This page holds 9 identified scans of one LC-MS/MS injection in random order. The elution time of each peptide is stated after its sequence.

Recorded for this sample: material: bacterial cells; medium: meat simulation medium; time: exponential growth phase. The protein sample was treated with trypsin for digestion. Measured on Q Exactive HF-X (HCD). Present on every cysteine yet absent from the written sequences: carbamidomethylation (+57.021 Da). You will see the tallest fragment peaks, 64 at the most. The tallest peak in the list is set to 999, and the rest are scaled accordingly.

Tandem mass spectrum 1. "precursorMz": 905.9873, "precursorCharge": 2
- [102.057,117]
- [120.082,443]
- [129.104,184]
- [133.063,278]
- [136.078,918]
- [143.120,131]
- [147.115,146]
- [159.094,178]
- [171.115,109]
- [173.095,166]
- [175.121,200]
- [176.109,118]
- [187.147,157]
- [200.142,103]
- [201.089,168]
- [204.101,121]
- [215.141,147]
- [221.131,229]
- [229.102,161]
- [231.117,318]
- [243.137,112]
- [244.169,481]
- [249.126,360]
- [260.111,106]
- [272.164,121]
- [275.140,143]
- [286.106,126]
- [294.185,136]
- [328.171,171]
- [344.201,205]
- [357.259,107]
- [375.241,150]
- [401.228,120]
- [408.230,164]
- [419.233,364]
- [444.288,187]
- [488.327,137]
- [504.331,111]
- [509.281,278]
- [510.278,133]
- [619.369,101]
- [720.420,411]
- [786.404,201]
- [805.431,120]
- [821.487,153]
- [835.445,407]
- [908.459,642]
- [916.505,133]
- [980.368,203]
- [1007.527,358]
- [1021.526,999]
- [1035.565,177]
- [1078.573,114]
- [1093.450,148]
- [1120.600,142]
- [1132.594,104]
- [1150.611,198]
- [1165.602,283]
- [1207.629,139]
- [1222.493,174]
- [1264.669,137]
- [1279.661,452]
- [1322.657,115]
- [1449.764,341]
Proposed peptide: FTIGIEDDVTYLSLPK - confident, 99%
Peaks accounted for: 147.115 is y1, 244.169 is y2, 357.259 is y3, 444.288 is y4, 821.487 is y7, 1150.611 is y10, 1279.661 is y11, 1449.764 is y13, 249.126 is b2, 419.233 is b4, 129.104 is y1-H2O, 1132.594 is y10-H2O, 231.117 is b2-H2O, 344.201 is b3-H2O, 401.228 is b4-H2O, 221.131 is a2, 143.120 is int(IG-CO), 171.115 is int(IG), 187.147 is int(TI-CO), 215.141 is int(TI), 243.137 is int(IE), 272.164 is int(TIG), 102.057 is Imm-E, 120.082 is Imm-F, 136.078 is Imm-Y
tR = 61.0 min

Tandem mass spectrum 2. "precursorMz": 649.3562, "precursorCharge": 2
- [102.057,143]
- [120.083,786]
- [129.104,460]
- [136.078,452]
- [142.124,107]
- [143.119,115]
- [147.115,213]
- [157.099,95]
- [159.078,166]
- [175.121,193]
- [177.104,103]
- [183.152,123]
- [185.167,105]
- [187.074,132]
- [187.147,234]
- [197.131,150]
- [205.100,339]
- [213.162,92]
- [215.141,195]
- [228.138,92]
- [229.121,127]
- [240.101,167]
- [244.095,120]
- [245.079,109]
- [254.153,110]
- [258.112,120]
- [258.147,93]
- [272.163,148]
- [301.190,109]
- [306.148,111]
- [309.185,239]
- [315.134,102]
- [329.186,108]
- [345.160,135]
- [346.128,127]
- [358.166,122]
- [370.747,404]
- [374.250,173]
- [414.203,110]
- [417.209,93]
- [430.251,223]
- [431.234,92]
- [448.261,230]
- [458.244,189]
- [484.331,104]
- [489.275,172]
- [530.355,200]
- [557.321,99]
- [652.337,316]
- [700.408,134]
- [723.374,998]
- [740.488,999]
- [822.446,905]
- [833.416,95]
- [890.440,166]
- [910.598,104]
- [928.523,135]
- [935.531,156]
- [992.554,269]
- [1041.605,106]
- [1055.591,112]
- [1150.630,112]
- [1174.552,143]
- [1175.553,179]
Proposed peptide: FGTGLVAYDNLK - fairly confident, 90%
Peaks accounted for: 147.115 is y1, 489.275 is y4, 652.337 is y5, 723.374 is y6, 822.446 is y7, 935.531 is y8, 992.554 is y9, 1150.630 is y11, 205.100 is b2, 306.148 is b3, 129.104 is y1-H2O, 345.160 is b4-H2O, 458.244 is b5-H2O, 557.321 is b6-H2O, 177.104 is a2, 254.153 is int(TGL-H2O), 272.163 is int(TGL), 329.186 is int(GTGL), 120.083 is Imm-F, 136.078 is Imm-Y
tR = 49.6 min

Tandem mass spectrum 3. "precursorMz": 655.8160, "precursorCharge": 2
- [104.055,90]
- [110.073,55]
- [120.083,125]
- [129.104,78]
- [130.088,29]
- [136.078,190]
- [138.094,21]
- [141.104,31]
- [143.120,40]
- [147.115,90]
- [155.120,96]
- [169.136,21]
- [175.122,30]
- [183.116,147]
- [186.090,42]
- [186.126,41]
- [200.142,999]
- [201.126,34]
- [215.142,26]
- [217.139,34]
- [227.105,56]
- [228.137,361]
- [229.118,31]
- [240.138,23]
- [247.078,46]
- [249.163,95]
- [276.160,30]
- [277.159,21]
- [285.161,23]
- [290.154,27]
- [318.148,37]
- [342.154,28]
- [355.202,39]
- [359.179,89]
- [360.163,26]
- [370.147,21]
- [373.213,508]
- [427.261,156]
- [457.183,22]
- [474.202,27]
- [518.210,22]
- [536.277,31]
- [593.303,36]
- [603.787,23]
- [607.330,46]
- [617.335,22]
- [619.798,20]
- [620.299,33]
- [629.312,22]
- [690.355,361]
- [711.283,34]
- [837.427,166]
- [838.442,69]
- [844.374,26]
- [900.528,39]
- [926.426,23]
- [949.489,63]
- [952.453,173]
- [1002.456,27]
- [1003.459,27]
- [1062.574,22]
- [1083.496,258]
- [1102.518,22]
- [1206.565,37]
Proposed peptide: NLMDFPGYPEK - confident, 99%
Peaks accounted for: 147.115 is y1, 276.160 is y2, 373.213 is y3, 536.277 is y4, 593.303 is y5, 690.355 is y6, 837.427 is y7, 952.453 is y8, 1083.496 is y9, 228.137 is b2, 359.179 is b3, 129.104 is y1-H2O, 130.088 is y1-NH3, 355.202 is y3-H2O, 342.154 is b3-NH3, 457.183 is b4-NH3, 200.142 is a2, 227.105 is int(PE), 247.078 is int(MD), 318.148 is int(PGY), 360.163 is int(LMD), 104.055 is Imm-M, 120.083 is Imm-F, 136.078 is Imm-Y
tR = 51.7 min

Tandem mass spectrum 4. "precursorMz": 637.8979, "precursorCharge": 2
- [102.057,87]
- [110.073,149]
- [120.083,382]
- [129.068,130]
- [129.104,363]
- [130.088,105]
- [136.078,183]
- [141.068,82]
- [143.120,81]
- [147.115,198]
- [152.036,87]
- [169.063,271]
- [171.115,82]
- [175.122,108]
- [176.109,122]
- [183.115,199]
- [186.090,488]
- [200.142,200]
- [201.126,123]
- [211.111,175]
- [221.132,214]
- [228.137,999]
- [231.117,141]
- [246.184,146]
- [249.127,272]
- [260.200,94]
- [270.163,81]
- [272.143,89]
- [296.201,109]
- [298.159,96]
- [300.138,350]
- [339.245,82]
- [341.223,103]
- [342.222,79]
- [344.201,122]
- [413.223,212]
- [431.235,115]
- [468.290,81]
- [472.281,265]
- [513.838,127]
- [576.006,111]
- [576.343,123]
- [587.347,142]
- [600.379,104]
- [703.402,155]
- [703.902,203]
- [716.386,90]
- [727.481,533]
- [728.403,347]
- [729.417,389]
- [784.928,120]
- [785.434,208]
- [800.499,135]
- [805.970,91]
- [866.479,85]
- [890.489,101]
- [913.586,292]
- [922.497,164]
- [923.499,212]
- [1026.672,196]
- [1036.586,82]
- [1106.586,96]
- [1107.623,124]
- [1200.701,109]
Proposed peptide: FTISVPLKEIK - confident, 99%
Peaks accounted for: 147.115 is y1, 260.200 is y2, 727.481 is y6, 913.586 is y8, 1026.672 is y9, 513.838 is y9++, 249.127 is b2, 129.104 is y1-H2O, 130.088 is y1-NH3, 231.117 is b2-H2O, 344.201 is b3-H2O, 431.235 is b4-H2O, 221.132 is a2, 339.245 is int(PLK), 468.290 is int(PLKE), 102.057 is Imm-E, 120.083 is Imm-F
tR = 51.1 min

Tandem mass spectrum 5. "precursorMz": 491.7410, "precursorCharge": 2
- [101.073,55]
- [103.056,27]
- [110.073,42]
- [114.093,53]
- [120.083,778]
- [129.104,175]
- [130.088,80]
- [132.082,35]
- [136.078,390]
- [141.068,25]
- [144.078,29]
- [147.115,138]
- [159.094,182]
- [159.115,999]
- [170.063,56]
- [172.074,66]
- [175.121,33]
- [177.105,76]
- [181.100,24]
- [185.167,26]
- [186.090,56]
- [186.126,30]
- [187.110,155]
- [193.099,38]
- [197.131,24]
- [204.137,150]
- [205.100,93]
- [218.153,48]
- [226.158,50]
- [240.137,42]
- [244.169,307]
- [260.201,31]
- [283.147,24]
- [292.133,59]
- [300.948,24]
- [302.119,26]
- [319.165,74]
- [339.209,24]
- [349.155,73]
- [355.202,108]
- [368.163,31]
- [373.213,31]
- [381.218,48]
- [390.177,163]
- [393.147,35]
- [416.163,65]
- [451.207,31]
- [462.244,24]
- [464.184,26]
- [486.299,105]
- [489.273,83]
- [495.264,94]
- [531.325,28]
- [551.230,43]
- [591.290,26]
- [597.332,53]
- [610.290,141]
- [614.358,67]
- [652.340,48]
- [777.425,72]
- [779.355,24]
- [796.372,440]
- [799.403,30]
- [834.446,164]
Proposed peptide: SVWDNYAK - confident, 99%
Peaks accounted for: 147.115 is y1, 218.153 is y2, 381.218 is y3, 495.264 is y4, 610.290 is y5, 796.372 is y6, 187.110 is b2, 129.104 is y1-H2O, 130.088 is y1-NH3, 390.177 is y6-NH3++, 159.115 is a2, 302.119 is int(WD), 349.155 is int(NYA), 393.147 is int(DNY), 416.163 is int(WDN), 464.184 is int(DNYA), 136.078 is Imm-Y, 159.094 is Imm-W
Likely co-fragmented peptide: FGYQIEPK [z=2] - 205.100 is b2, 244.169 is y2, 368.163 is b3, 373.213 is y3, 486.299 is y4, 614.358 is y5, 777.425 is y6, 834.446 is y7
tR = 40.5 min

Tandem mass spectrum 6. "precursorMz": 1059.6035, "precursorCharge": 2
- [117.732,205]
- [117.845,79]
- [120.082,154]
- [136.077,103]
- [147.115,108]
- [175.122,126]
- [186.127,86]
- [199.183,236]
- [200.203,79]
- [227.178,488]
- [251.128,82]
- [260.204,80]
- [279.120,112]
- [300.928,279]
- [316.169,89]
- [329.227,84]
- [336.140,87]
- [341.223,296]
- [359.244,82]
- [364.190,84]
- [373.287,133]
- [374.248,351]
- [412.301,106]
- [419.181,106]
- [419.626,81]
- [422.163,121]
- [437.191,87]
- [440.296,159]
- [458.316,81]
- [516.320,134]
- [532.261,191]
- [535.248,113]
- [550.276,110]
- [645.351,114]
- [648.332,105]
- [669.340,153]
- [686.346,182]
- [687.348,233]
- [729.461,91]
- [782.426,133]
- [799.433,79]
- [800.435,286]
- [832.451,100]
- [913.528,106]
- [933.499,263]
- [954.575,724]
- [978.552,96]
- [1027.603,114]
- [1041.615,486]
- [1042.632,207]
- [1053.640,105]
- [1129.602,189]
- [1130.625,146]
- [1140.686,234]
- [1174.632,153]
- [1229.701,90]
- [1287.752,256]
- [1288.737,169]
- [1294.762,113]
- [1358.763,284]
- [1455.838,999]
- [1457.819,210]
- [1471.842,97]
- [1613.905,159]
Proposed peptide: IIFMGTPAFSVPILDELVR - confident, 99%
Peaks accounted for: 175.122 is y1, 516.320 is y4, 954.575 is y8, 1053.640 is y9, 1140.686 is y10, 1287.752 is y11, 1455.838 is y13, 1613.905 is y15, 227.178 is b2, 374.248 is b3, 645.351 is b6-H2O, 199.183 is a2, 316.169 is int(PAF), 336.140 is int(FMG), 437.191 is int(FMGT), 120.082 is Imm-F
tR = 69.3 min

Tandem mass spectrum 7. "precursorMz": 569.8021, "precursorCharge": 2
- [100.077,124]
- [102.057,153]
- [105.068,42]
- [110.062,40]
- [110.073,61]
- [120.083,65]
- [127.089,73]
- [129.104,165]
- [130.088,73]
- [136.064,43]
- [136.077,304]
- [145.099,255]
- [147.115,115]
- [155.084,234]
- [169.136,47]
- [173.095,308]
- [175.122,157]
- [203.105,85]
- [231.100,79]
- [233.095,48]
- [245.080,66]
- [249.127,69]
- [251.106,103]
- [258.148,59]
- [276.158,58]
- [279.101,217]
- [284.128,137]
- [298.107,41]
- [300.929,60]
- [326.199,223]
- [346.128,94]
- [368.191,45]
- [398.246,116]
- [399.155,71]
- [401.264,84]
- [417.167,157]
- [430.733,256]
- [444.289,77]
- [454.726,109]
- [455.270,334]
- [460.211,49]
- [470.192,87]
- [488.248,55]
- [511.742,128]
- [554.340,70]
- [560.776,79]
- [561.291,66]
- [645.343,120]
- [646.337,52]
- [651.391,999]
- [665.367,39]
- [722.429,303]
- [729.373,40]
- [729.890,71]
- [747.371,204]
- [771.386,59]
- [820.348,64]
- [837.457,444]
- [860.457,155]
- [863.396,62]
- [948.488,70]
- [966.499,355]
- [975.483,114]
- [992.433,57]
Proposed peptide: ATEDAPVGPGPK - fairly confident, 90%
Peaks accounted for: 147.115 is y1, 398.246 is y4, 455.270 is y5, 554.340 is y6, 651.391 is y7, 326.199 is y7++, 722.429 is y8, 837.457 is y9, 966.499 is y10, 173.095 is b2, 417.167 is b4, 129.104 is y1-H2O, 130.088 is y1-NH3, 948.488 is y10-H2O, 155.084 is b2-H2O, 284.128 is b3-H2O, 399.155 is b4-H2O, 470.192 is b5-H2O, 145.099 is a2, 203.105 is int(TE-CO), 231.100 is int(TE), 245.080 is int(ED), 346.128 is int(TED), 102.057 is Imm-E
tR = 28.1 min

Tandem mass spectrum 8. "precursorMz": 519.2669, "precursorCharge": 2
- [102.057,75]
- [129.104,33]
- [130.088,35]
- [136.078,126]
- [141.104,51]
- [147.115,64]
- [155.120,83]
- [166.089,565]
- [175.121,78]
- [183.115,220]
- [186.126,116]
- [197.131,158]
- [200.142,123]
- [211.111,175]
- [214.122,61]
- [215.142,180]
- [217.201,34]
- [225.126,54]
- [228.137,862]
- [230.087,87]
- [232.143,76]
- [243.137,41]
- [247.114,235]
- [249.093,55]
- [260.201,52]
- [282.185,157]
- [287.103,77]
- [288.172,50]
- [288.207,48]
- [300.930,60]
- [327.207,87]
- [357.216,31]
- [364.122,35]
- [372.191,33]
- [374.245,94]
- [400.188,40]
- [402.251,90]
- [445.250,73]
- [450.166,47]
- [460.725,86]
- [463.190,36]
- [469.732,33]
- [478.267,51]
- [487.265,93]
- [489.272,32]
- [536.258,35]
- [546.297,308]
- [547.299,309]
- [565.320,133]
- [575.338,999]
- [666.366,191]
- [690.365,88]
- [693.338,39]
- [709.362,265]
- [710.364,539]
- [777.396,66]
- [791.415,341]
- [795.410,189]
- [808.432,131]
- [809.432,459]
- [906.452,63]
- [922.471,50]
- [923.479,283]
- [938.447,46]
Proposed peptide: VM[Oxidation]TDPFVGR - confident, 99%
Peaks accounted for: 175.121 is y1, 232.143 is y2, 575.338 is y5, 288.172 is y5++, 690.365 is y6, 791.415 is y7, 938.447 is y8, 469.732 is y8++, 247.114 is b2, 463.190 is b4, 460.725 is y8-H2O++, 183.115 is b2-CH4SO, 487.265 is p-CH4SO++, 364.122 is int(M[Oxidation]TD)
Likely co-fragmented peptide: INVYGDNLK [z=2] - 147.115 is y1, 228.137 is b2, 260.201 is y2, 327.207 is b3, 374.245 is y3, 489.272 is y4, 546.297 is y5, 709.362 is y6, 808.432 is y7, 922.471 is y8
tR = 39.2 min

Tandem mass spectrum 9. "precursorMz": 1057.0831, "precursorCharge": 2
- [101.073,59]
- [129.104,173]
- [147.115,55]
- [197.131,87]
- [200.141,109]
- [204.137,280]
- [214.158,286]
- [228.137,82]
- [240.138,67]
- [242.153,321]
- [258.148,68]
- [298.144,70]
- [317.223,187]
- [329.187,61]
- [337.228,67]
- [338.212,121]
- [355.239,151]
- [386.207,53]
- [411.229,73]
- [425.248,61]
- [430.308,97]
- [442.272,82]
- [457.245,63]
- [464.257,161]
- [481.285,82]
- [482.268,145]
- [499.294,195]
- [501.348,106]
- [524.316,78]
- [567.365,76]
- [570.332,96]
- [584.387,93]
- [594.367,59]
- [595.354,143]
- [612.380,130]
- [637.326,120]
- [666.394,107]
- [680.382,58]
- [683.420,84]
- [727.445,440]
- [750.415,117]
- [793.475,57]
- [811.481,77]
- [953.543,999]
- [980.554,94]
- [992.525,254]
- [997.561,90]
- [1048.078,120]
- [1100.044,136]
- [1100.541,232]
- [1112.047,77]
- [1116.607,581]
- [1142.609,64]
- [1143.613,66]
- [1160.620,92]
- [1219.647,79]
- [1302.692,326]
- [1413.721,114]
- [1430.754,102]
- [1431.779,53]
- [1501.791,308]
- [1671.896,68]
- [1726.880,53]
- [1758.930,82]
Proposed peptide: QILSGIAQWYPEPEALIGK - confident, 99%
Peaks accounted for: 147.115 is y1, 204.137 is y2, 317.223 is y3, 430.308 is y4, 501.348 is y5, 727.445 is y7, 953.543 is y9, 1116.607 is y10, 1302.692 is y11, 1430.754 is y12, 1501.791 is y13, 1671.896 is y15, 1758.930 is y16, 242.153 is b2, 355.239 is b3, 442.272 is b4, 499.294 is b5, 612.380 is b6, 683.420 is b7, 811.481 is b8, 997.561 is b9, 1160.620 is b10, 129.104 is y1-H2O, 1413.721 is y12-NH3, 337.228 is b3-H2O, 338.212 is b3-NH3, 425.248 is b4-NH3, 481.285 is b5-H2O, 482.268 is b5-NH3, 594.367 is b6-H2O, 595.354 is b6-NH3, 666.394 is b7-NH3, 793.475 is b8-H2O, 1142.609 is b10-H2O, 101.073 is a1, 214.158 is a2, 584.387 is a6, 1048.078 is p-H2O++, 240.138 is int(LSG-H2O), 258.148 is int(LSG), 298.144 is int(PEA), 329.187 is int(SGIA), 411.229 is int(PEAL), 524.316 is int(PEALI), 637.326 is int(PEPEAL), 1143.613 is b10-H2O M+1
tR = 62.1 min